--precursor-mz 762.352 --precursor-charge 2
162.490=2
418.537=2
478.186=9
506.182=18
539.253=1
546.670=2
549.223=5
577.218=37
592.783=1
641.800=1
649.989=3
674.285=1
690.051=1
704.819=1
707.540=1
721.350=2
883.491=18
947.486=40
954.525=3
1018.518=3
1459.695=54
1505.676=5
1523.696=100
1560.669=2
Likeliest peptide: [Gln->pyro-Glu]-QPC[Carbamidomethyl]HAPPLTSGTM[Oxidation]K, probability 60%
Matched peaks: y5 (539.25), y9 (947.49), y10 (1018.52), b4 (506.18), b5 (577.22), y9-CH4SO (883.49), y10-CH4SO (954.53), a4 (478.19), a5 (549.22), precursor (1523.70)

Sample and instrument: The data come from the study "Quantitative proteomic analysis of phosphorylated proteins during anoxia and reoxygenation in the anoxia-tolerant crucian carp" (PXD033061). The sample was sourced from Carassius carassius. Experimental condition: material: brain; extract: phosphopeptides (TiO2 enrichment). Protease for the digest: trypsin. Recorded on Q Exactive.